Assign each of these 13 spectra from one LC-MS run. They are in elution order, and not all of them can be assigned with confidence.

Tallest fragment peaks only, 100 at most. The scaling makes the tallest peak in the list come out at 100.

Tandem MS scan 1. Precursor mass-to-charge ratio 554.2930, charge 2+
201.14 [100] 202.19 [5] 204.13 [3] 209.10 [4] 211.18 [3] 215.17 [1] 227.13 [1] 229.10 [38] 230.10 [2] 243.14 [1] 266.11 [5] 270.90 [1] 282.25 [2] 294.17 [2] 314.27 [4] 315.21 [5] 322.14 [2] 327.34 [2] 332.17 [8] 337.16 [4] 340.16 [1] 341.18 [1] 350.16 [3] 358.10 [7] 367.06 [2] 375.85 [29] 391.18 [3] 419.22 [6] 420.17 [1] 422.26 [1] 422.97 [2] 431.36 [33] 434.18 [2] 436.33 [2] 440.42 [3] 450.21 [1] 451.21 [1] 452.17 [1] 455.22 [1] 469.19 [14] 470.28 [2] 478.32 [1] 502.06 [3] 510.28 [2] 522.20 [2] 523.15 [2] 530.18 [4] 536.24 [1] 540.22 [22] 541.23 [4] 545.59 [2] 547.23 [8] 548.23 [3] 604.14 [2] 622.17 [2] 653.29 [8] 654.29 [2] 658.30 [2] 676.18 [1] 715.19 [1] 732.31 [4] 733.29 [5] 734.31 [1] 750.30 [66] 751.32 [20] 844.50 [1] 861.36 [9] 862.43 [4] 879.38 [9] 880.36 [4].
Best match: DIEPIAHQGK
Chance of being right: 0.99
Mods: none
Chemical formula: C48H78N14O16
Explained intensity: 77%
Protein: Probable glycine dehydrogenase (decarboxylating) subunit 1 (gcvPA, P54376)
Residues: 225-234
Peak identities: [(201.14, "a2"), (750.30, "y7"), (229.10, "b2"), (431.36, "y8-H2O++"), (375.85, "y7++"), (540.22, "y5"), (751.32, "y7 13C"), (469.19, "y4"), (879.38, "y8"), (861.36, "y8-H2O"), (332.17, "y3"), (653.29, "y6"), (358.10, "b3"), (733.29, "y7-NH3"), (880.36, "y8 13C"), (732.31, "y7-H2O"), (541.23, "y5 13C"), (204.13, "y2"), (211.18, "b2-H2O"), (470.28, "y4 13C"), (654.29, "y6 13C"), (734.31, "y7-NH3 13C")]

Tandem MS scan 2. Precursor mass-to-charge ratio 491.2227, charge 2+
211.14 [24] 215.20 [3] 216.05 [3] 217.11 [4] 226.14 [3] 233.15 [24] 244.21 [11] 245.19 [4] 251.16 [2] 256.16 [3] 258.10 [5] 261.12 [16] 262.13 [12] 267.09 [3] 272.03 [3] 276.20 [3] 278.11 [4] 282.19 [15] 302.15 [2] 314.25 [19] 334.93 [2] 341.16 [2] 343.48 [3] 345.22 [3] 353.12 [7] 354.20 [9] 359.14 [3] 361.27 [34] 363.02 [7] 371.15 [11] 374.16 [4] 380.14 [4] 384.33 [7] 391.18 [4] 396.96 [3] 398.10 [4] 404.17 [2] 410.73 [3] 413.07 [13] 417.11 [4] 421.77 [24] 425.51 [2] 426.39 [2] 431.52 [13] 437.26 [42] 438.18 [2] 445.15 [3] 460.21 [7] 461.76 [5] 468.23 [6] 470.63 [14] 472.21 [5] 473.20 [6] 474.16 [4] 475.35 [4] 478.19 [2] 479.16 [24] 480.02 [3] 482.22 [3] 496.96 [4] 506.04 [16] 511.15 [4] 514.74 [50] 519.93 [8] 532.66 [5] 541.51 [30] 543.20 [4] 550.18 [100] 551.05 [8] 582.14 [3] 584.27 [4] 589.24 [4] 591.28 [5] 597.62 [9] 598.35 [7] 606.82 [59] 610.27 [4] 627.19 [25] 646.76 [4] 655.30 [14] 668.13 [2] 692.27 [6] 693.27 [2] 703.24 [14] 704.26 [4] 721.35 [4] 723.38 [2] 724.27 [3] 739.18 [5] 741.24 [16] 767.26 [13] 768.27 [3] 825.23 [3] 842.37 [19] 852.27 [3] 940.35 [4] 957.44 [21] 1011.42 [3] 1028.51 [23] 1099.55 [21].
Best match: EC[+57.0215]TAELMK
Chance of being right: 0.90
Mods: carbamidomethylation on C2
Chemical formula: C39H68N10O15S2
Explained intensity: 3%
Protein: DNA repair protein RadA (radA, P37572)
Residues: 196-203
Peak identities: [(261.12, "y2-NH3 or y4++"), (692.27, "y6"), (278.11, "y2"), (272.03, "b2-H2O"), (693.27, "y6 13C")]

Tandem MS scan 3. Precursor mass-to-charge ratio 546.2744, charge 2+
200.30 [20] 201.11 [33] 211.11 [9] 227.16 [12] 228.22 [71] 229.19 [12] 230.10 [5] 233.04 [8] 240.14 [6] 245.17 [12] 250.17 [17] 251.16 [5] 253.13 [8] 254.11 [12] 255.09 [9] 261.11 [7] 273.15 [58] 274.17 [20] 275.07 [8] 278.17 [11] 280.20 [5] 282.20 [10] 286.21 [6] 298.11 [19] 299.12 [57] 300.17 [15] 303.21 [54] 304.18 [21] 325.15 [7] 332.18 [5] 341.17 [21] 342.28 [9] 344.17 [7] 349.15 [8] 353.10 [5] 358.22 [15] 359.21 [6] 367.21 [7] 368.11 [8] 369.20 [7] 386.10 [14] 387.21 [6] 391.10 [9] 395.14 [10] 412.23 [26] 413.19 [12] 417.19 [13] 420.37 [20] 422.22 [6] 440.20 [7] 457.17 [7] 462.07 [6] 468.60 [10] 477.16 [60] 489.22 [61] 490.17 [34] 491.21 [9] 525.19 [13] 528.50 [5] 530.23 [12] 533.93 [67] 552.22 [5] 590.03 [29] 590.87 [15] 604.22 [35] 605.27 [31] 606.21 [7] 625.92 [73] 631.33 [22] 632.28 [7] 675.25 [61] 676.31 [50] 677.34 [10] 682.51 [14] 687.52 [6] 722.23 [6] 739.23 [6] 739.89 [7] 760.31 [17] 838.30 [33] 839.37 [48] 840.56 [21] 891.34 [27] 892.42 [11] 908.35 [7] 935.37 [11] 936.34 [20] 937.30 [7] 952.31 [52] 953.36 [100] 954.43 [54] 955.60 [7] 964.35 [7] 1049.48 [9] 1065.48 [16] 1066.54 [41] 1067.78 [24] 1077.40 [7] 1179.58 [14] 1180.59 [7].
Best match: AEMETLLER
Chance of being right: 0.90
Mods: none
Chemical formula: C45H78N12O17S
Explained intensity: 11%
Protein: Uncharacterized protein YcgL (ycgL, P94389)
Residues: 190-198
Peak identities: [(675.25, "b6"), (201.11, "b2"), (891.34, "y7"), (631.33, "y5"), (760.31, "y6"), (417.19, "y3"), (530.23, "y4"), (892.42, "y7 13C"), (632.28, "y5 13C"), (286.21, "y2-H2O"), (332.18, "b3")]

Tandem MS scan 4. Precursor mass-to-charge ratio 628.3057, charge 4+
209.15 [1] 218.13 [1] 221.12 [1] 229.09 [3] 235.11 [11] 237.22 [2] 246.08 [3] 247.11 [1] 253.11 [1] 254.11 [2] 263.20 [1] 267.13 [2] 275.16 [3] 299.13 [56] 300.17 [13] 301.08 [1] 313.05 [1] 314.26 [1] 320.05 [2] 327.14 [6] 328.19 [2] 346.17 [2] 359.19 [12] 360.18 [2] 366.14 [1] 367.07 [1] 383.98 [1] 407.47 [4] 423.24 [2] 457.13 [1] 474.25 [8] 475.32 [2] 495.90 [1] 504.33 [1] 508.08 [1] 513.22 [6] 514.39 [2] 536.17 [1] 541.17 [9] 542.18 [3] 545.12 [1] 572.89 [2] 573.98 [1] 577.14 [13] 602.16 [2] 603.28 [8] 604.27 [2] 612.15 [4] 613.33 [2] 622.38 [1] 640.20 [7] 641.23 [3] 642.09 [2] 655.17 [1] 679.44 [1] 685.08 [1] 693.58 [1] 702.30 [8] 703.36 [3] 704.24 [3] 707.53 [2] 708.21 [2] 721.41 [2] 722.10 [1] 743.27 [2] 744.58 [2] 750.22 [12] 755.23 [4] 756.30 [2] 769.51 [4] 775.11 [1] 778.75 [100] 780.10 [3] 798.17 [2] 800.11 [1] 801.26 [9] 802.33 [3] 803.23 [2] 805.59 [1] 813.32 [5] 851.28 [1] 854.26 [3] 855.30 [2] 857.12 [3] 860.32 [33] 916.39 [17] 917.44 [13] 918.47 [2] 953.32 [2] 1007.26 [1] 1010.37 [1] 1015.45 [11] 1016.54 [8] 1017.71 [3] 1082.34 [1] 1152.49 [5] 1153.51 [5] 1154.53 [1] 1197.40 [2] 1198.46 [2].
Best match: DFGIDHIINAGGGVHGHPNGAQGGGR
Chance of being right: 0.99
Mods: none
Chemical formula: C106H160N38O34
Explained intensity: 12%
Protein: 2,3-diketo-5-methylthiopentyl-1-phosphate enolase (mtnW, O31666)
Residues: 342-367
Peak identities: [(577.14, "b11++"), (750.22, "y24+++"), (235.11, "a2"), (474.25, "y5"), (513.22, "b9++"), (813.32, "y9"), (857.12, "y19++"), (572.89, "y12++"), (475.32, "y5 13C")]

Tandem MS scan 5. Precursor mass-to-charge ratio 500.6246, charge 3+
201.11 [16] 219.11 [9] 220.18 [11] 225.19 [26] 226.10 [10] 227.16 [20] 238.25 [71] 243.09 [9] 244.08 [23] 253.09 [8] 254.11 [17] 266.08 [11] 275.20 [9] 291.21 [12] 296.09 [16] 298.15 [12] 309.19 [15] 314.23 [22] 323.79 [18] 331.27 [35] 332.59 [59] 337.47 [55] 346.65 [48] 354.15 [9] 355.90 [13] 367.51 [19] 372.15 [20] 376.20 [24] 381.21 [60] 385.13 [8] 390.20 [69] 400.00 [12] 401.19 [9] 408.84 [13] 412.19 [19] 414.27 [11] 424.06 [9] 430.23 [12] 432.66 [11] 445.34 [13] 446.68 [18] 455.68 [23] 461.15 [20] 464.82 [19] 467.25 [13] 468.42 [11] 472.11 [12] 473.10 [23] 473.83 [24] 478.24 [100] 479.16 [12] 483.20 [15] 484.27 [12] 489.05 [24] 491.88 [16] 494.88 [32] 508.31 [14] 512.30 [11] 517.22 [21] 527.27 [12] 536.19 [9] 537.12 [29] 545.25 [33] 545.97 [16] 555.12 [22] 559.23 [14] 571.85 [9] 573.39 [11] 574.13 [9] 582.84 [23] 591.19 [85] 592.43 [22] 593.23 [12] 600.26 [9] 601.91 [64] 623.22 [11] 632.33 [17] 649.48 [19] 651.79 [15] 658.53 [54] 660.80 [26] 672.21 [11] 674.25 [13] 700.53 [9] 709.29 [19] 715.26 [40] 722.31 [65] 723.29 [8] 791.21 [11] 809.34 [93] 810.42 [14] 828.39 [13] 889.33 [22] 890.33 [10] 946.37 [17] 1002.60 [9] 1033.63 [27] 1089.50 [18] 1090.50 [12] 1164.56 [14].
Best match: ALILSLSQFDHKK
Chance of being right: 0.99
Mods: none
Chemical formula: C69H114N18O19
Explained intensity: 21%
Protein: Uncharacterized HTH-type transcriptional regulator YerO (yerO, O31500)
Residues: 274-286
Peak identities: [(478.24, "b9-H2O++"), (601.91, "y10++"), (658.53, "y11++"), (715.26, "y12++"), (545.25, "y9++ or b10++"), (494.88, "p-H2O+++"), (889.33, "y7"), (412.19, "y3"), (1089.50, "y9"), (674.25, "y5"), (445.34, "y7++"), (298.15, "b3"), (527.27, "y4"), (1090.50, "y9 13C"), (890.33, "y7 13C"), (1002.60, "y8"), (275.20, "y2")]

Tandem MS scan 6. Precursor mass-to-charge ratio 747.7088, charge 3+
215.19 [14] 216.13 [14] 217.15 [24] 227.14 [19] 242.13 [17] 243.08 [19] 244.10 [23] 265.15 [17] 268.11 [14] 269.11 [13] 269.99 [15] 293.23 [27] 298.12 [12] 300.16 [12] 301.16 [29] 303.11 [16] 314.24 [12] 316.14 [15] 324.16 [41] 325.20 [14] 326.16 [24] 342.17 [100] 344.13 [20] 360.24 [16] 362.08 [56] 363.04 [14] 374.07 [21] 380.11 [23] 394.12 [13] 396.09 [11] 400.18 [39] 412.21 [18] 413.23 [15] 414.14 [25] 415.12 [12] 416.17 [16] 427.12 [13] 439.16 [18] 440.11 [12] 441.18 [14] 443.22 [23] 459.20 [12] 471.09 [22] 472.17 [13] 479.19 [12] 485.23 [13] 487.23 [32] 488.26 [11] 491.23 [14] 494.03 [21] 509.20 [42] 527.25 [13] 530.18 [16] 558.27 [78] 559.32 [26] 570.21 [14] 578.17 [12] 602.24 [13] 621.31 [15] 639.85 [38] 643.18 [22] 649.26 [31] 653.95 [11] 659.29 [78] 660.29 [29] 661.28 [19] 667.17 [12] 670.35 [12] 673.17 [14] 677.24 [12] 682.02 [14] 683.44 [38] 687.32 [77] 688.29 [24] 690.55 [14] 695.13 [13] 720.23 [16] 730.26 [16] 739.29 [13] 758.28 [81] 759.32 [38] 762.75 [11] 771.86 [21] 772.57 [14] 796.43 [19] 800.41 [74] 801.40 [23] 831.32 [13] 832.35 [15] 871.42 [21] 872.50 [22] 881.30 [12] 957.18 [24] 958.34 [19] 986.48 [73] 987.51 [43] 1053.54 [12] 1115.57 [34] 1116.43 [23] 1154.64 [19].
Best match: GGPGM[+15.9949]PEMLAPTSQIVGMGLGPK
Chance of being right: 0.65
Next best: GGPGMPEM[+15.9949]LAPTSQIVGMGLGPK, probability 0.35
Localization is not certain.
Protein: Dihydroxy-acid dehydratase (ilvD, P51785)
Residues: 441-463
Peak identities under the best match: [(758.28, "y8"), (659.29, "y7"), (800.41, "y16++"), (759.32, "y8 13C"), (660.29, "y7 13C"), (301.16, "y3"), (414.14, "y4"), (244.10, "y2"), (471.09, "y5"), (871.42, "y9"), (602.24, "y6"), (578.17, "b12++")]

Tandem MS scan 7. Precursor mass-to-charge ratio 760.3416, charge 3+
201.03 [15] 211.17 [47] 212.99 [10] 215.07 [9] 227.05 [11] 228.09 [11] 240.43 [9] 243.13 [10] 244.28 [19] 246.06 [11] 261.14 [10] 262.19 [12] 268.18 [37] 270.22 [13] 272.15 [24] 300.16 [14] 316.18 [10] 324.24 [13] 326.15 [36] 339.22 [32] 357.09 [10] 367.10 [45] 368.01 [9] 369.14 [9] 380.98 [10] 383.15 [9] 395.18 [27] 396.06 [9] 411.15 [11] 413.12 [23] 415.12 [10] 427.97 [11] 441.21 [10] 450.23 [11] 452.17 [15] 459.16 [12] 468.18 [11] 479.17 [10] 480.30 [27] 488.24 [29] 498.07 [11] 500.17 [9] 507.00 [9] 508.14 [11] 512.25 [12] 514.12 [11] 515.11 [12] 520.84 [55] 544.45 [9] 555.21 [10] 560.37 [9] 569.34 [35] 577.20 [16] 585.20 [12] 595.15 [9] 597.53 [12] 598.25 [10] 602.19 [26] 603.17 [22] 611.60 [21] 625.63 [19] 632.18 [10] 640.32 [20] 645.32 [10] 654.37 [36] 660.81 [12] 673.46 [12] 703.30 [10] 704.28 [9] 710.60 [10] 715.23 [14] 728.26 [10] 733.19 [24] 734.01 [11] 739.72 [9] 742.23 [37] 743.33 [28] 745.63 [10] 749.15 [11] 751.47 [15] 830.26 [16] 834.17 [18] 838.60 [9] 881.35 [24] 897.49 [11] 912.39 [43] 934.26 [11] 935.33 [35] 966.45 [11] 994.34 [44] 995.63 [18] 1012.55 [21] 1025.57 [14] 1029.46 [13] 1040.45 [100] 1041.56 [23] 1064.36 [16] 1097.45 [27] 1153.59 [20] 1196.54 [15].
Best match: GLGEMNADQLWETTMNPESR
Chance of being right: 0.99
Mods: none
Chemical formula: C94H147N27O35S2
Explained intensity: 16%
Protein: DNA topoisomerase 4 subunit B (parE, Q59192)
Residues: 578-597
Peak identities: [(367.10, "y6++"), (935.33, "y8"), (488.24, "y4 or b5"), (602.19, "y5 or b6"), (733.19, "y6"), (625.63, "y10++"), (1064.36, "y9"), (715.23, "y6-H2O"), (1029.46, "b10"), (585.20, "b6-NH3 or y5-NH3"), (515.11, "b10++"), (262.19, "y2"), (734.01, "y6 13C"), (228.09, "b3"), (357.09, "b4")]

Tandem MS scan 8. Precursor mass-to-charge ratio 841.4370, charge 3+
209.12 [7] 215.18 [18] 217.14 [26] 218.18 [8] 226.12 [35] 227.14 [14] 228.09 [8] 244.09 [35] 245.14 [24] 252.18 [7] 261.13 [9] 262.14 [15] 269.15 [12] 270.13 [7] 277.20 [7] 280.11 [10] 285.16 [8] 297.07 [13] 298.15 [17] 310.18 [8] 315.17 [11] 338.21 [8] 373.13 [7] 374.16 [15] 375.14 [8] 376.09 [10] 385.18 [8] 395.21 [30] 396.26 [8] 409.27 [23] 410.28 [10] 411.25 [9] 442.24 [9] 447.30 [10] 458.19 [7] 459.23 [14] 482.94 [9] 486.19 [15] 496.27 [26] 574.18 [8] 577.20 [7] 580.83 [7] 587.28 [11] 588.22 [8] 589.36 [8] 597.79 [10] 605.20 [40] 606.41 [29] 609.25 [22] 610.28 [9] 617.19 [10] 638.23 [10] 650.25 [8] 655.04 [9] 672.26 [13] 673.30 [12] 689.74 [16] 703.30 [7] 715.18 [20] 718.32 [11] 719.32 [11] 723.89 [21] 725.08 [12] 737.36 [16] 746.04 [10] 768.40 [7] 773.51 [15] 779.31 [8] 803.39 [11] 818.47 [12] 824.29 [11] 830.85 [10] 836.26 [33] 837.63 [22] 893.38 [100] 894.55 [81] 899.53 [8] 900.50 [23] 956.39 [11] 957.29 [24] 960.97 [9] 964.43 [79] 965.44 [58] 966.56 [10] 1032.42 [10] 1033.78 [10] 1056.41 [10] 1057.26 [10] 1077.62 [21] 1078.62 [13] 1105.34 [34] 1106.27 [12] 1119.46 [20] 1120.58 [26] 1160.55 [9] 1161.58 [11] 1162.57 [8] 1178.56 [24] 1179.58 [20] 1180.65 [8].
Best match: ENAPSILYVTHHAEEILPVFDK
Chance of being right: 0.99
Mods: none
Chemical formula: C116H176N28O35
Explained intensity: 16%
Protein: Uncharacterized ABC transporter ATP-binding protein YlmA (ylmA, O31723)
Residues: 191-212
Peak identities: [(605.20, "y5"), (226.12, "b2-H2O"), (244.09, "b2"), (409.27, "y3"), (298.15, "b3-NH3"), (262.14, "y2"), (297.07, "b3-H2O"), (718.32, "y6"), (956.39, "y16++"), (315.17, "b3"), (587.28, "y5-H2O"), (1056.41, "y18++"), (1160.55, "y10"), (899.53, "y15++"), (768.40, "y13++"), (580.83, "y10++")]

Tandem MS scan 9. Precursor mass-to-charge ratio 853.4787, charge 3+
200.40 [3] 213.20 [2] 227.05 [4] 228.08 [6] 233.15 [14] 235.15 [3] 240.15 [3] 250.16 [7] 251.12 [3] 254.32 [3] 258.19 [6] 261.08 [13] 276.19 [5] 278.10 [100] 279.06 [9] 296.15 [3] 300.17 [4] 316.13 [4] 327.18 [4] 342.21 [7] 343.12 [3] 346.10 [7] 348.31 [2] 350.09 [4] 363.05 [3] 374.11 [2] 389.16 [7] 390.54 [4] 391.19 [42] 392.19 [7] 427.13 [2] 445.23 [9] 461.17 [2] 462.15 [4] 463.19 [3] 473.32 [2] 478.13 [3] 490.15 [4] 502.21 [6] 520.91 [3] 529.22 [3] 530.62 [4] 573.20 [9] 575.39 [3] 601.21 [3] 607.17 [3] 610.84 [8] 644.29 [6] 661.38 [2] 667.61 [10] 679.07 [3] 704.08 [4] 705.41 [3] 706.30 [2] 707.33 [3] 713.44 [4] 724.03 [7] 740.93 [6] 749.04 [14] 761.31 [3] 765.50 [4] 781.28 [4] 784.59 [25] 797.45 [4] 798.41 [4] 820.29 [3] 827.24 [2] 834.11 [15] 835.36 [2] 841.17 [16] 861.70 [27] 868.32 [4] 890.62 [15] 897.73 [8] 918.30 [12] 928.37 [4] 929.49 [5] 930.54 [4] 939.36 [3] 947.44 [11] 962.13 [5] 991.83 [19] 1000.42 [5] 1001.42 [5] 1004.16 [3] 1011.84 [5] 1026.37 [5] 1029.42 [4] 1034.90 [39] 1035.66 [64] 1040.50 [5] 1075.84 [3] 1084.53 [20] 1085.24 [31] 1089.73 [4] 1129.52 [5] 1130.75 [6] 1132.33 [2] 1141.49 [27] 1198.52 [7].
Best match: YNLVSFIPRPFAITASHAALIEK
Chance of being right: 0.99
Mods: none
Chemical formula: C121H188N30O31
Explained intensity: 41%
Peak identities: [(278.10, "b2"), (391.19, "b3"), (1034.90, "y19++"), (1141.49, "y21++"), (861.70, "y16++"), (1084.53, "y20++"), (991.83, "y18++"), (261.08, "b2-NH3"), (918.30, "y17++"), (667.61, "b11++"), (573.20, "y5"), (389.16, "y3"), (392.19, "b3 13C"), (644.29, "y6"), (502.21, "y4"), (276.19, "y2"), (1040.50, "y10"), (490.15, "b4")]

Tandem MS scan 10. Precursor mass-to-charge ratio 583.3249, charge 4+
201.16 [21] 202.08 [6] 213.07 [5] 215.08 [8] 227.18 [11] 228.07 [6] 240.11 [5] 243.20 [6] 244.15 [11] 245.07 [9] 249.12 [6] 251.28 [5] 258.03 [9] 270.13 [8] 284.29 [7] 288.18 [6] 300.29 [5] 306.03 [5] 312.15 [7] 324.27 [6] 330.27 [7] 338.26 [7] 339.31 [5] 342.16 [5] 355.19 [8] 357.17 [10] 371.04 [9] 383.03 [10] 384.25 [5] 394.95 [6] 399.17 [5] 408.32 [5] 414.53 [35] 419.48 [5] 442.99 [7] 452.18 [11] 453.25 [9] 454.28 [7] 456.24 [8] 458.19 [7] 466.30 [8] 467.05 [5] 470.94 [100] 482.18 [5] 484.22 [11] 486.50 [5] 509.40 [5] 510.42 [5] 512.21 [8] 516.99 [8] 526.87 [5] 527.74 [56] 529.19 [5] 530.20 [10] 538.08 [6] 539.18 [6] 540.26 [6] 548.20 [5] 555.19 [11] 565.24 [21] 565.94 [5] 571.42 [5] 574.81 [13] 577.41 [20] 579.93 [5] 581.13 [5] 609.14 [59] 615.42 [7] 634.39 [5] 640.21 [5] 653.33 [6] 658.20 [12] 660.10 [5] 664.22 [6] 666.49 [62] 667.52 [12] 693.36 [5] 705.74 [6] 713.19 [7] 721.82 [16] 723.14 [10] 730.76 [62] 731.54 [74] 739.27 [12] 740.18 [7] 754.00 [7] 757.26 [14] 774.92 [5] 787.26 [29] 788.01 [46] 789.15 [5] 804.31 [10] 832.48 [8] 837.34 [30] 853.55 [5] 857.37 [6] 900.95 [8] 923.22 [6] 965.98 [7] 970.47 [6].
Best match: SLSLEQVLEDYIISAGRPALR
Chance of being right: 0.99
Mods: none
Chemical formula: C103H172N28O33
Explained intensity: 42%
Protein: Probable murein peptide carboxypeptidase (ykfA, O34851)
Residues: 258-278
Peak identities: [(470.94, "y9++"), (666.49, "y12++"), (730.76, "y13++"), (609.14, "y11++"), (527.74, "y10++"), (414.53, "y8++"), (837.34, "y15++"), (201.16, "b2 or b4++"), (721.82, "y13-H2O++"), (757.26, "b7"), (658.20, "b6"), (739.27, "b7-H2O"), (530.20, "b5"), (383.03, "b4-H2O"), (456.24, "y4"), (740.18, "b7-H2O 13C")]

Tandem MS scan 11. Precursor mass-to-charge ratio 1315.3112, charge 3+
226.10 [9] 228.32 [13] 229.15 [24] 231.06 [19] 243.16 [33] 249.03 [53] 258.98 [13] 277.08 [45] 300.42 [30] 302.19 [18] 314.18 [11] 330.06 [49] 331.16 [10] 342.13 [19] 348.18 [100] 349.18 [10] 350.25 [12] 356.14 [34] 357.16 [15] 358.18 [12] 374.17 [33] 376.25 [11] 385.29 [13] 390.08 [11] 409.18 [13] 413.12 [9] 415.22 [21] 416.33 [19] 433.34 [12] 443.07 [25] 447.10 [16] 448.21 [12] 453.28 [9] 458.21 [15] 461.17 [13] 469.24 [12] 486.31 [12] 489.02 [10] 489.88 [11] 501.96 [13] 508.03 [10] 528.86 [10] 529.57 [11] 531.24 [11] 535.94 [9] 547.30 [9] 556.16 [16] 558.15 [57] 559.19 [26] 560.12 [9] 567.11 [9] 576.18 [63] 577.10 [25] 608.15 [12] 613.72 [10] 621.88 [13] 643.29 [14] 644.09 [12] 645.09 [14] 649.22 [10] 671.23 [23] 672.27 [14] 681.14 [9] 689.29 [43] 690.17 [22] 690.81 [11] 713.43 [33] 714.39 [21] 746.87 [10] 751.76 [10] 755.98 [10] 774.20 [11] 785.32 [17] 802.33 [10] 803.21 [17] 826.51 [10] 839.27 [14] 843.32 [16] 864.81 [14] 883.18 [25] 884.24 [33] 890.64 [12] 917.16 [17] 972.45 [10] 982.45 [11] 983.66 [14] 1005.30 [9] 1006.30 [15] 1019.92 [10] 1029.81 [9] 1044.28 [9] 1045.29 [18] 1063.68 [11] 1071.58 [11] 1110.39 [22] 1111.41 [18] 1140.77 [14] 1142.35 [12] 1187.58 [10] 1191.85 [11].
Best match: EFAIDLLNQLYENELEYTEDLYDQVGLSHDVKK
Chance of being right: 0.99
Mods: none
Chemical formula: C177H267N41O61
Explained intensity: 37%
Protein: Ribonucleoside-diphosphate reductase subunit beta (nrdF, P50621)
Residues: 226-258
Peak identities: [(348.18, "b3"), (576.18, "b5"), (558.15, "b5-H2O"), (249.03, "a2"), (330.06, "b3-H2O"), (277.08, "b2"), (689.29, "b6"), (356.14, "y3-H2O"), (374.17, "y3"), (713.43, "y6"), (559.19, "b5-H2O 13C"), (577.10, "b5 13C"), (690.17, "b6 13C"), (1110.39, "y10"), (1111.41, "y10 13C"), (461.17, "b4"), (982.45, "y9"), (826.51, "y7"), (802.33, "b7")]

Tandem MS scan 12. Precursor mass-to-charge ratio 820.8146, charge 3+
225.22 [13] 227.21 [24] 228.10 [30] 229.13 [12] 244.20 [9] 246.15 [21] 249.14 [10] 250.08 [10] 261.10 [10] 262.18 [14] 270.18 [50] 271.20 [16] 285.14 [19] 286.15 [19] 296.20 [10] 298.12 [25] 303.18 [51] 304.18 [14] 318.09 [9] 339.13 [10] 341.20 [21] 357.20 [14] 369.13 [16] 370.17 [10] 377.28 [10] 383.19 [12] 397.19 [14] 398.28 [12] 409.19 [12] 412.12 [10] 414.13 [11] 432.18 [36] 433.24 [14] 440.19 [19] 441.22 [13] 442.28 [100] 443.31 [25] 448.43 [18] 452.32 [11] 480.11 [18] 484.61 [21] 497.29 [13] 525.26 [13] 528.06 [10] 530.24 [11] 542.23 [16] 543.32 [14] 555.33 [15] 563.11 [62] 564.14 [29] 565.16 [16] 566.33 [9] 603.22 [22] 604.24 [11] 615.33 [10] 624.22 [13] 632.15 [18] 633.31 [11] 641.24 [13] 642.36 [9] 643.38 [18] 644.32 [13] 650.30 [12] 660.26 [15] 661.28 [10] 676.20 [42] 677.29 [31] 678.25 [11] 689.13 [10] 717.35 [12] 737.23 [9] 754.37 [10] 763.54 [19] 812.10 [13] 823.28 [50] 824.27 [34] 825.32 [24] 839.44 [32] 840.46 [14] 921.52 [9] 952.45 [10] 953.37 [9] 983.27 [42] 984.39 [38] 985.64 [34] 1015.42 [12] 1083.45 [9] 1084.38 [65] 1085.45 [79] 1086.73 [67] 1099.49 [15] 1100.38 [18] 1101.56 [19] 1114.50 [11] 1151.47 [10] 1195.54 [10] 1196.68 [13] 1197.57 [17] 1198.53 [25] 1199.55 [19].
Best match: TALANAVIAAAANIDQLGNIIPVVK
Chance of being right: 0.99
Mods: none
Chemical formula: C110H190N30O33
Explained intensity: 16%
Protein: Flavohemoprotein (hmp, P49852)
Residues: 55-79
Peak identities: [(442.28, "y4"), (839.44, "y8"), (443.31, "y4 13C"), (246.15, "y2"), (286.15, "b3"), (542.23, "b6"), (555.33, "y5"), (357.20, "b4"), (840.46, "y8 13C"), (641.24, "b7"), (525.26, "b6-NH3"), (754.37, "b8"), (952.45, "y9"), (339.13, "b4-H2O"), (1195.54, "y11")]

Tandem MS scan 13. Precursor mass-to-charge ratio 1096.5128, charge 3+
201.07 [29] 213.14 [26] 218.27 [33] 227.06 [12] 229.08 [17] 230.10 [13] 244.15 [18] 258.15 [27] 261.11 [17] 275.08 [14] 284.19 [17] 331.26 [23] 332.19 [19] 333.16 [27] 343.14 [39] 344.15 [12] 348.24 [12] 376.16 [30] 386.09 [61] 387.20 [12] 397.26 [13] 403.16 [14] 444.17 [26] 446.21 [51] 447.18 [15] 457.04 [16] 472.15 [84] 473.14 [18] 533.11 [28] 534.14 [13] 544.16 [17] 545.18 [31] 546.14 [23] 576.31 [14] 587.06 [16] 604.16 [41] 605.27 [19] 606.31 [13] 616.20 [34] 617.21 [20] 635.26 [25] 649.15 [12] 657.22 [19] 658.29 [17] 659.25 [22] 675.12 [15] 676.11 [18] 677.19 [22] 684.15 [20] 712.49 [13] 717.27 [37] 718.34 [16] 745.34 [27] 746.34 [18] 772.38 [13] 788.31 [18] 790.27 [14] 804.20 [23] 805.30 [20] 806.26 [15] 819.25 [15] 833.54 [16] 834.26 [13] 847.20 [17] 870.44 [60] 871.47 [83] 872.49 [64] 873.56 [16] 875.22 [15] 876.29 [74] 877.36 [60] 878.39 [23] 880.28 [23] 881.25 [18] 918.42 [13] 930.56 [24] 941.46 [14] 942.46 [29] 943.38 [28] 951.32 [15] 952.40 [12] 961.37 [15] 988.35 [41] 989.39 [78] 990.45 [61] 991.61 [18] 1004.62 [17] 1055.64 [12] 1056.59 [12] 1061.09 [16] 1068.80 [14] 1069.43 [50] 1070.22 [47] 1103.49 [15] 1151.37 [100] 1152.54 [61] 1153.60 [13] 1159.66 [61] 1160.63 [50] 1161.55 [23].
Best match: AEAPC[+57.0215]QFALYPMNEPDYMGLIMEAVDIAK
Chance of being right: 0.99
Mods: carbamidomethylation on C5
Chemical formula: C146H223N33O45S4
Explained intensity: 31%
Protein: Putative HMP/thiamine-binding protein YkoF (ykoF, O34911)
Residues: 113-141
Peak identities: [(1151.37, "b10"), (989.39, "y9"), (876.29, "y8"), (1159.66, "y11"), (990.45, "y9 13C"), (1152.54, "b10 13C"), (446.21, "y4"), (1160.63, "y11 13C"), (1069.43, "y19++"), (988.35, "b9"), (616.20, "y6"), (545.18, "y5"), (745.34, "y7"), (331.26, "y3"), (804.20, "b7"), (657.22, "b6"), (847.20, "a8"), (833.54, "y15++"), (875.22, "b8"), (447.18, "y4 13C")]

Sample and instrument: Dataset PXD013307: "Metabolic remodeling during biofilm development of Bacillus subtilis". Derived from Bacillus subtilis subsp. subtilis NCIB 3610 = ATCC 6051 = DSM 10. Experimental condition: strain: NCIB 3610; material: pellicle biofilm cells; time: 28 h. The proteins had been digested by trypsin. Fragmentation was carried out by HCD. Low-resolution MS/MS; allow 0.5 m/z on fragment masses.